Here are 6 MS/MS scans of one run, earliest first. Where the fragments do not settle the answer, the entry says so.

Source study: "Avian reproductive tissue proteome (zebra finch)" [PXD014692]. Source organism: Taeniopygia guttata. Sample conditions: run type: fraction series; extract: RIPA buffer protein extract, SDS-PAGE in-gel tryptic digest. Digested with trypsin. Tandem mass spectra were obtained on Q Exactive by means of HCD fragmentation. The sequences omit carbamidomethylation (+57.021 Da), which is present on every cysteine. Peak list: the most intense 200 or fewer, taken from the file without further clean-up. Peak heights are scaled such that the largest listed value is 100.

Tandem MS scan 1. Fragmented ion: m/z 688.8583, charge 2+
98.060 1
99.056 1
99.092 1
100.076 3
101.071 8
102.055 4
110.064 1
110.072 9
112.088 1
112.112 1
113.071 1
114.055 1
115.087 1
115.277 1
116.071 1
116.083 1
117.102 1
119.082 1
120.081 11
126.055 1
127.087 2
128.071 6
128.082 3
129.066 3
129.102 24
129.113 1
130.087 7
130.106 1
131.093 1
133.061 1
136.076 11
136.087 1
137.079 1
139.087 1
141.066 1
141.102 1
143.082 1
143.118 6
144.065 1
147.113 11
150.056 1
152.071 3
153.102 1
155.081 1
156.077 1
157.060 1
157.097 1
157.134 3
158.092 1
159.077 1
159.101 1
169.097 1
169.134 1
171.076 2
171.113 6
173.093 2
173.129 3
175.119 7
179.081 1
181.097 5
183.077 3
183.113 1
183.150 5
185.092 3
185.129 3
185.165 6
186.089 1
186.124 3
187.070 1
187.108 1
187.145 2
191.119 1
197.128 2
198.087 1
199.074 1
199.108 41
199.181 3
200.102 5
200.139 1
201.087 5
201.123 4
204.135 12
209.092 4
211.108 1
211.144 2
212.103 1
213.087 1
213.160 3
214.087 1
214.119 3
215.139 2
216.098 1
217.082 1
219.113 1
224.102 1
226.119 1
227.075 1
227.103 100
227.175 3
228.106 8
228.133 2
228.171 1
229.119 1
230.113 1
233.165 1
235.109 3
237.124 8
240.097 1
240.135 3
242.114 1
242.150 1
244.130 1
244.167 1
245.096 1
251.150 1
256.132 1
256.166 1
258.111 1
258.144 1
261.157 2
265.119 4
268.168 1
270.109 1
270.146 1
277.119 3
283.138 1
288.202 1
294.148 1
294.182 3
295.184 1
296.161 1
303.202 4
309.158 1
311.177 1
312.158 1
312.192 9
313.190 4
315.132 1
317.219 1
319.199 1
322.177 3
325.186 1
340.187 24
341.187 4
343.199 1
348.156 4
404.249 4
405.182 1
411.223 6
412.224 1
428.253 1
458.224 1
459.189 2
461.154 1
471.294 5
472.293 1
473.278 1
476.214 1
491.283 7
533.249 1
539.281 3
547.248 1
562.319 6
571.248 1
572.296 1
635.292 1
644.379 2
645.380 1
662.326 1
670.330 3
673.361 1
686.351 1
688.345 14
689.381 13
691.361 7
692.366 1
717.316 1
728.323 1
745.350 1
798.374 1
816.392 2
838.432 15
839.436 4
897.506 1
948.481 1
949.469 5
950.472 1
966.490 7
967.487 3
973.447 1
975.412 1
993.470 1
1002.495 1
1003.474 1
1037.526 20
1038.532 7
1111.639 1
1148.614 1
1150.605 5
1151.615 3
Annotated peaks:
227.103,b2
199.108,a2
129.102,y1-H2O
340.187,b3
1037.526,y10
838.432,y8
204.135,y2
147.113,y1
120.081,immonium F
312.192,a3
101.071,immonium Q
228.106,b2 13C
691.361,y7
966.490,y9
1038.532,y10 13C
130.087,y1-NH3
491.283,y5
411.223,b4
562.319,y6
128.071,a1
949.469,y9-NH3
1150.605,y11
200.102,int. AQ
201.087,int. EA
303.202,y3
839.436,y8 13C
404.249,y4
209.092,b2-H2O
102.055,immonium E
348.156,int. FEA
201.123,int. TV
341.187,b3 13C
313.190,int. IAQ
1151.615,y11 13C
322.177,b3-H2O
173.129,int. TV-CO
186.124,y2-H2O
185.129,int. AI
967.487,y9 13C
240.135,int. TVG-H2O
157.134,int. AI-CO
183.077,int. EA-H2O
539.281,b5
277.119,int. FE
173.093,int. EA-CO
258.144,int. TVG
183.113,int. TV-H2O
157.097,int. VG
159.077,int. AS
187.108,y2-NH3
950.472,y9-NH3 13C
948.481,y9-H2O
686.351,b6
476.214,int. AQFE
412.224,b4 13C
692.366,y7 13C
798.374,b7-NH3
130.106,y1-H2O 13C
473.278,y5-H2O
256.166,int. AIA
141.066,int. AS-H2O
Ranking:
1. [Delta:H(2)C(2)]-EAIAQFEASTVGK 90%

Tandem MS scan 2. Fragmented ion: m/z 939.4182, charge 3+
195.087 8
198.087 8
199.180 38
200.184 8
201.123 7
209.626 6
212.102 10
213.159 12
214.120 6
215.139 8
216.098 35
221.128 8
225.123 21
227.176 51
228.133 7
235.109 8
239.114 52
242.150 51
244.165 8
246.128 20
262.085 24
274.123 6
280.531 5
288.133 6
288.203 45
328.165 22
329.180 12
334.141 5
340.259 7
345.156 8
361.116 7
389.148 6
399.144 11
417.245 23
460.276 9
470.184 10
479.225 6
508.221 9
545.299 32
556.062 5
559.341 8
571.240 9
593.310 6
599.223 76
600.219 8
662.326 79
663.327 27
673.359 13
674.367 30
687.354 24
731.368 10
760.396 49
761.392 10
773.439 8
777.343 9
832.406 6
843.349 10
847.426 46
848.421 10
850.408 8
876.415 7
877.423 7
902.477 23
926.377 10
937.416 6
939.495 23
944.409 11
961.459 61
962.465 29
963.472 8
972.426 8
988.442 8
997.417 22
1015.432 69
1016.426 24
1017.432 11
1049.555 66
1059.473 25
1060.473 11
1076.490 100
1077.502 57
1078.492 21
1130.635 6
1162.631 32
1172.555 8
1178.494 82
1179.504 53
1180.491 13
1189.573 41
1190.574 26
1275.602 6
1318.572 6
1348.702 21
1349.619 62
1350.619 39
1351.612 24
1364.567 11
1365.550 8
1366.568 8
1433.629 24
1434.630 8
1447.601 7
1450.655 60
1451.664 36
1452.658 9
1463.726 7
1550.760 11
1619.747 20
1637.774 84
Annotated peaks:
1076.490,y9
1178.494,b10
599.223,b5
1015.432,b9
1349.619,y11
961.459,y8
1450.655,y12
1077.502,y9 13C
1179.504,b10 13C
239.114,b2
760.396,y6
847.426,y7
288.203,y2
1189.573,y10
1350.619,y11 13C
1451.664,y12 13C
216.098,int. SQ
545.299,y4
674.367,y5 13C
962.465,y8 13C
1190.574,y10 13C
1059.473,y9-NH3
1351.612,y11 13C2
262.085,int. TC
1433.629,y12-NH3
417.245,y3
997.417,b9-H2O
246.128,int. CI-CO
673.359,y5
399.144,b3
1364.567,b11
944.409,b8
1060.473,y9-NH3 13C
843.349,b7
470.184,b4
926.377,b8-H2O
1452.658,y12 13C2
508.221,b9++
198.087,int. SQ-H2O
1434.630,y12-NH3 13C
963.472,y8 13C2
1172.555,y10-NH3
235.109,int. AY
1447.601,b12-H2O
361.116,int. CAE
274.123,int. CI
288.133,int. WT
389.148,int. CID
Ranking:
1. THCAEPFTAYWTCIDNSSQQELR with an M+2 precursor 99%

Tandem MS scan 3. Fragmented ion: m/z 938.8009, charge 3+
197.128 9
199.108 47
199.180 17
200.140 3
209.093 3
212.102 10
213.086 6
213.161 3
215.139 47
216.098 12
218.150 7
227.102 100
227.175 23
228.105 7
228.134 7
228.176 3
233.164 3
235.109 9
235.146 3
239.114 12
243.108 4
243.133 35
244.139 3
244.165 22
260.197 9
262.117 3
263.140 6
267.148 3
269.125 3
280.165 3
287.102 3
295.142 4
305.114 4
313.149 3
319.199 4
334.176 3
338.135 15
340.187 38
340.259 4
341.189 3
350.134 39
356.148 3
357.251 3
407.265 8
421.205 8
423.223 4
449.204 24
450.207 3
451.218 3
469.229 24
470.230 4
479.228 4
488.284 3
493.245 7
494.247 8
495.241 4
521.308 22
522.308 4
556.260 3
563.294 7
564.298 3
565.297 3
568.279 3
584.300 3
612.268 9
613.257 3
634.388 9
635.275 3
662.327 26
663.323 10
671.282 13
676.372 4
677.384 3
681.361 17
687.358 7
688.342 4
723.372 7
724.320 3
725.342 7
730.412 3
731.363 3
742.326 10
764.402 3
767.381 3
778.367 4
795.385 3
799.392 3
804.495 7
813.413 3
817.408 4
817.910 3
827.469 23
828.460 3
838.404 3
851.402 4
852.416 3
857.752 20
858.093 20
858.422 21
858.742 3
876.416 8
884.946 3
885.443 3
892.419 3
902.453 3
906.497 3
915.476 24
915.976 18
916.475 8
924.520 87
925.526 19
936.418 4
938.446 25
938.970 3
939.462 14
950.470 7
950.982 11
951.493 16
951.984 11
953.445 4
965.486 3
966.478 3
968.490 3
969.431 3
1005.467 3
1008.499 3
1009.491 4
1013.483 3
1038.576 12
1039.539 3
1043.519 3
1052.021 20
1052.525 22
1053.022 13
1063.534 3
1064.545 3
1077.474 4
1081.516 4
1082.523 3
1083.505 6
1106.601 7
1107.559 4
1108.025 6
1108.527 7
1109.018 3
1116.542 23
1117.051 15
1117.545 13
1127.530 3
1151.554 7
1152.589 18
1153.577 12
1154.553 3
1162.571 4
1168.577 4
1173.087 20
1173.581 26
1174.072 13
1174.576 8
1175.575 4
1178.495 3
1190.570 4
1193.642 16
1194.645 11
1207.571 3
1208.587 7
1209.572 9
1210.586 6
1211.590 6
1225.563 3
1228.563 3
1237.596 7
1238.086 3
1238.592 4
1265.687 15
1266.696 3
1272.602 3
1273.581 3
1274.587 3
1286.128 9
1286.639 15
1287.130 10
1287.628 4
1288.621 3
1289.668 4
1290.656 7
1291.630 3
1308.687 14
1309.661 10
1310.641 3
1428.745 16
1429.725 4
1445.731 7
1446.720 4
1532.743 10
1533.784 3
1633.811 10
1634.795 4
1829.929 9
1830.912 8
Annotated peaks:
215.139,a2
340.187,b3
243.133,b2
1173.581,y22++ 13C
915.476,y17++
469.229,b4
1116.542,y21++
521.308,y4
1052.525,y20++ 13C
858.422,y24+++ 13C2
858.093,y24+++ 13C
1052.021,y20++
857.752,y24+++
1173.087,y22++
915.976,y17++ 13C
1193.642,y11
1286.639,y24++ 13C
1117.051,y21++ 13C
1308.687,y12
1117.545,y21++ 13C2
671.282,int. PELESD
1053.022,y20++ 13C2
950.982,y18++
1194.645,y11 13C
1633.811,y15
1532.743,y14
1287.130,y24++ 13C2
260.197,y2
1829.929,y17
634.388,y5
1286.128,y24++
916.475,y17++ 13C2
407.265,y3
1290.656,y12-H2O
723.372,y13++
1106.601,y10
1108.527,y21-NH3++ 13C
1237.596,y23++
1445.731,y13
804.495,y7
1108.025,y21-NH3++
1287.628,y24++ 13C3
817.408,y15++
522.308,y4 13C
1081.516,b10
470.230,b4 13C
1162.571,b11-H2O
1008.499,y19++
488.284,int. LINF
244.139,b2 13C
1043.519,y20-NH3++
556.260,int. PELES
341.189,b3 13C
1291.630,y12-NH3
817.910,y15++ 13C
451.218,b4-H2O
1082.523,b10 13C
Ranking:
1. IEPELESDAPVTSHDSSTNGLINFIK with an M+1 precursor 99%

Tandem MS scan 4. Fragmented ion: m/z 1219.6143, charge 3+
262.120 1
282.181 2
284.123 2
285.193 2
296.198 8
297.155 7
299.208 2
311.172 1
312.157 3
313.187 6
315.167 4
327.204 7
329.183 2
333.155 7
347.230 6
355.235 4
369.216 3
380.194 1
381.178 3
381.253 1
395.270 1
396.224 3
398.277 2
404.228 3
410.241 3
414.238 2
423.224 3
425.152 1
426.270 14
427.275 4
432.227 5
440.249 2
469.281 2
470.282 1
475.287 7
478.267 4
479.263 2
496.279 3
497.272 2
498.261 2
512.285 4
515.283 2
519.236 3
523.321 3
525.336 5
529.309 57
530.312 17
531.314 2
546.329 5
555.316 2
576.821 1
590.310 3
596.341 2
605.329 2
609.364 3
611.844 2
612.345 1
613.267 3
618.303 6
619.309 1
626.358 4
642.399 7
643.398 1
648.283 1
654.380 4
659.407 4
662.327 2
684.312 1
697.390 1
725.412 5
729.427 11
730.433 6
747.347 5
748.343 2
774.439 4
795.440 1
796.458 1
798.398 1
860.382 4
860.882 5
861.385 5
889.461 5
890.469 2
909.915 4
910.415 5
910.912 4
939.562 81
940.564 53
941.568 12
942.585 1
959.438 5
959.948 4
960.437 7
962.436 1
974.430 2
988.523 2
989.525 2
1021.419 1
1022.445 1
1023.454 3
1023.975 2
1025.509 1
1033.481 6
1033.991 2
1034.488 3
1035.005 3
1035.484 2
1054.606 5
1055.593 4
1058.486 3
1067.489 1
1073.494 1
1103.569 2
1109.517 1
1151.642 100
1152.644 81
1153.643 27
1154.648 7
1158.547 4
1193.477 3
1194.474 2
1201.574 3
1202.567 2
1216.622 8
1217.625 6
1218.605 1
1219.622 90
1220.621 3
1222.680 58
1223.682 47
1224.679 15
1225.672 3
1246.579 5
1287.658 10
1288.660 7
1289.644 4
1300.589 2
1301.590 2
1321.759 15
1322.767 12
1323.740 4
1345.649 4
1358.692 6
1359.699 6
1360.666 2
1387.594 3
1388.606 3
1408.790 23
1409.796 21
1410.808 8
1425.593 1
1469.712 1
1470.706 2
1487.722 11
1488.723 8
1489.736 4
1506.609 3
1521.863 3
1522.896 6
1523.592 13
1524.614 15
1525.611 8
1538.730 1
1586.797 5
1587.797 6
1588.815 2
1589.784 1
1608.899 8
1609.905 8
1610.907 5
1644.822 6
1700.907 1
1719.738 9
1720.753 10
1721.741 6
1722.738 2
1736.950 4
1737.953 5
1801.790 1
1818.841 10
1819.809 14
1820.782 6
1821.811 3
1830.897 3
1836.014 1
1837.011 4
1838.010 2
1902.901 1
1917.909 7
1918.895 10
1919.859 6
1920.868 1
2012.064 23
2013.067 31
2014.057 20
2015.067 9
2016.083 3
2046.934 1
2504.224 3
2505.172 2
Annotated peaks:
1151.642,y11
1152.644,y11 13C
939.562,y9
1222.680,y12
529.309,y5
940.564,y9 13C
1223.682,y12 13C
1153.643,y11 13C2
1408.790,y14
1409.796,y14 13C
530.312,y5 13C
1224.679,y12 13C2
1321.759,y13
1523.592,b14
1322.767,y13 13C
941.568,y9 13C2
729.427,y7
1720.753,b16 13C
1818.841,b17
1719.738,b16
1608.899,y16
1410.808,y14 13C2
296.198,int. PVV
1609.905,y16 13C
333.155,int. GGFA
1917.909,b18
1154.648,y11 13C3
642.399,y6
618.303,b6
313.187,y6-NH3++
730.433,y7 13C
1054.606,y10
861.385,b16++ 13C2
910.415,b17++ 13C
860.882,b16++ 13C
1737.953,y17
747.347,b7
432.227,b5
959.438,b18++
1610.907,y16 13C2
909.915,b17++
910.912,b17++ 13C2
1837.011,y18
1158.547,b22-H2O++
512.285,y5-NH3
860.382,b16++
423.224,int. PDPI
1225.672,y12 13C3
1058.486,b20-H2O++
1193.477,b11
404.228,a5
1521.863,y15
590.310,a6
312.157,int. DPV
381.178,int. APDP
1506.609,b14-NH3
2504.224,b24
1023.975,b19++
1838.010,y18 13C
531.314,y5 13C2
611.844,y12++
284.123,int. APD
1194.474,b11 13C
612.345,y12++ 13C
262.120,int. GGF
619.309,b6 13C
2046.934,b19
1067.489,b20++
1801.790,b17-NH3
643.398,y6 13C
1021.419,b9
Ranking:
1. VGGFAWENCGDKSDPVVVQ[Deamidated]SLSVAPDPISIPGSLR with an M+2 precursor 55%
2. VGGFAWENCGDKSDPVVVQSLSVAPDPISIPGSLR with an M+3 precursor 20%
3. VGGFAWEN[Deamidated]CGDKSDPVVVQSLSVAPDPISIPGSLR with an M+2 precursor 15%

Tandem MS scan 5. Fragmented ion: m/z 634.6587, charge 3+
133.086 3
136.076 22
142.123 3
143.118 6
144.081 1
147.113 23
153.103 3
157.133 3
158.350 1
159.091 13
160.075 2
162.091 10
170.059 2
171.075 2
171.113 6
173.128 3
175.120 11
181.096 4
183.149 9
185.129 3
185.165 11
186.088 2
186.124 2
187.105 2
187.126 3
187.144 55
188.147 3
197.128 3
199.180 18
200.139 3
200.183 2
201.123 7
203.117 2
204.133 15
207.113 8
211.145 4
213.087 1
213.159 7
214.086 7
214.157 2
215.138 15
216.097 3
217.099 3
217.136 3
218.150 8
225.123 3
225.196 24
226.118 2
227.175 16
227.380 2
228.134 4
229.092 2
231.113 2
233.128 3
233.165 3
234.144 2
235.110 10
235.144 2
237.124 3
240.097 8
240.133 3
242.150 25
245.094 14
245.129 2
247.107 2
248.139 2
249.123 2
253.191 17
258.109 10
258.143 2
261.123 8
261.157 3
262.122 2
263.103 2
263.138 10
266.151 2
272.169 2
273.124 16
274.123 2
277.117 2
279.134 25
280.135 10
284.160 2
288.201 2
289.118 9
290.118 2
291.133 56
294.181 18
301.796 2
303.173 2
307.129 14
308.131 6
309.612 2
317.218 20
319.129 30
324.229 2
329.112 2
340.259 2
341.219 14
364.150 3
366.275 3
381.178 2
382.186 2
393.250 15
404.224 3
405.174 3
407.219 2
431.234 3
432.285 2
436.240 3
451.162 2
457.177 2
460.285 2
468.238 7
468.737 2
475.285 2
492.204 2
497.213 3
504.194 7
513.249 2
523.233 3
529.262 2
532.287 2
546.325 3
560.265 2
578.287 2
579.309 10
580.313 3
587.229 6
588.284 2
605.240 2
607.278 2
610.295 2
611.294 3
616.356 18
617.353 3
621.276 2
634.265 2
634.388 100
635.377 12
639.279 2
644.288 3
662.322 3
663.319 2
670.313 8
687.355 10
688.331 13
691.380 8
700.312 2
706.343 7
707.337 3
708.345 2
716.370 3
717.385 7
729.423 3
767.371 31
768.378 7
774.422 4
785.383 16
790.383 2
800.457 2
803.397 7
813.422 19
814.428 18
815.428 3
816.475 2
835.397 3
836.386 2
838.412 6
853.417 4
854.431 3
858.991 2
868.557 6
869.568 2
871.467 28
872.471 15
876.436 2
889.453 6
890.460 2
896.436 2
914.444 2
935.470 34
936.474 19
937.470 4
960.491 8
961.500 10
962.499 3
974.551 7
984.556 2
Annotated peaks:
187.144,a2
935.470,y8
871.467,y8-CH4SO
147.113,y1
936.474,y8 13C
872.471,y8-CH4SO 13C
215.138,b2
688.331,b6-H2O
691.380,y6
218.150,y2
468.238,y8++
201.123,y2-NH3
706.343,b6
838.412,y7
937.470,y8 13C2
853.417,b7
774.422,y7-CH4SO
188.147,a2 13C
436.240,y8-CH4SO++
200.139,y2-H2O
197.128,b2-H2O
431.234,b4-H2O
835.397,b7-H2O
468.737,y8++ 13C
284.160,b3-H2O
560.265,b5-H2O
578.287,b5
984.556,y9-CH4SO
432.285,y4
836.386,b7-NH3
Ranking:
1. TLSFEQFLPM[Oxidation]MQTIAK with an M+1 precursor 95%

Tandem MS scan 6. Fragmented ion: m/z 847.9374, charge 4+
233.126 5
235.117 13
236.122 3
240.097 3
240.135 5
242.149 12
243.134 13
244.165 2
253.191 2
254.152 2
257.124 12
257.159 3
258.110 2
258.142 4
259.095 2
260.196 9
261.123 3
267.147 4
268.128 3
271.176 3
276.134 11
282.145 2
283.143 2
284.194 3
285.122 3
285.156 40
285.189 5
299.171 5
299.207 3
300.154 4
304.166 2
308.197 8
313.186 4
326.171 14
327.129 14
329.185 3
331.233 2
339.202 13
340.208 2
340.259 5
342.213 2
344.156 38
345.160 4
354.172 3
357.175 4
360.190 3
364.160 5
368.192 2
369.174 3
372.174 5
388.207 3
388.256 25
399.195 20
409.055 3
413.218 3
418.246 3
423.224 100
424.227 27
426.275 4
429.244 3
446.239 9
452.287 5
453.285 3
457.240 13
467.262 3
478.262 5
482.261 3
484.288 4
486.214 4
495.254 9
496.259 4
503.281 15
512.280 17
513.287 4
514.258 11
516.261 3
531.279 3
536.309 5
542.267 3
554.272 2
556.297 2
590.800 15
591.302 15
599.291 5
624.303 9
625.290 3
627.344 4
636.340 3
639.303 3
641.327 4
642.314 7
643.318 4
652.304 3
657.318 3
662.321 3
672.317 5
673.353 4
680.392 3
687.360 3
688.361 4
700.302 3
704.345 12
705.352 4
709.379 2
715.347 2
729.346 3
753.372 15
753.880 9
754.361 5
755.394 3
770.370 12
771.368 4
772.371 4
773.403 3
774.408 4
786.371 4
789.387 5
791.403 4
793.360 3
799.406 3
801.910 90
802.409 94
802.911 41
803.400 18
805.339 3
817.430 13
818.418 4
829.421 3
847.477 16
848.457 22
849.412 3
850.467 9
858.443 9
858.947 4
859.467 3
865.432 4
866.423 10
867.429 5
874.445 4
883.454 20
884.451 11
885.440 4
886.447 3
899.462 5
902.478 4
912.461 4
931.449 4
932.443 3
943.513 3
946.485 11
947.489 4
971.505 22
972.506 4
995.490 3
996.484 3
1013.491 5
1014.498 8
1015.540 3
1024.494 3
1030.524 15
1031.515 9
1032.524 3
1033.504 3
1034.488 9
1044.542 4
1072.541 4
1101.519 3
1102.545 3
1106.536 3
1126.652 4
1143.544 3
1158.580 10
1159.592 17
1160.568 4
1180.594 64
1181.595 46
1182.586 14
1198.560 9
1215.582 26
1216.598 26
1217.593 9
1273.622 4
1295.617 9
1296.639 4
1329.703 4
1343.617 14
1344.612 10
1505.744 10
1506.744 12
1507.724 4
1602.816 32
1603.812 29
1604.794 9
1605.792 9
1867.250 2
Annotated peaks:
423.224,int. PPLD
802.409,y15++ 13C
801.910,y15++
1180.594,y11
1181.595,y11 13C
802.911,y15++ 13C2
285.156,b3
344.156,int. SQQ
1602.816,y15
1603.812,y15 13C
424.227,int. PPLD 13C
1215.582,b11
388.256,y4
399.195,b4
883.454,b8
1159.592,b10 13C
512.280,b5
590.800,y11++
753.372,y14++
1030.524,b9
503.281,y5
591.302,y11++ 13C
326.171,int. PLD
235.117,int. PH
457.240,int. ISQQ
817.430,y8
339.202,int. QIP
243.134,int. IE
770.370,b7
242.149,int. QI
704.345,y7
257.124,int. QQ
1506.744,y14 13C
884.451,b8 13C
946.485,y9
276.134,int. FQ
1505.744,y14
866.423,b8-NH3
1158.580,b10
624.303,b6-NH3
858.443,y16++
260.196,y2
495.254,b5-NH3
446.239,int. LFQG
1198.560,b11-NH3
753.880,y14++ 13C
1295.617,y12
308.197,int. IPP
1014.498,b9-NH3 13C
1013.491,b9-NH3
372.174,int. IEE
299.171,int. QGI
364.160,int. PHE
867.429,b8-NH3 13C
357.175,int. NIE
484.288,a5
858.947,y16++ 13C
705.352,y7 13C
947.489,y9 13C
641.327,b6
865.432,b8-H2O
771.368,b7 13C
496.259,b5-NH3 13C
267.147,b3-H2O
772.371,b7 13C2
345.160,int. SQQ 13C
513.287,b5 13C
542.267,y10++
268.128,b3-NH3
257.159,a3
467.262,int. QQIP
639.303,y12-H2O++
236.122,int. PH 13C
331.233,y3
340.208,int. QIP 13C
Ranking:
1. NAVNIEELFQGISQQIPPLDPHEISNN[Deamidated]GAIK with an M+2 precursor 90%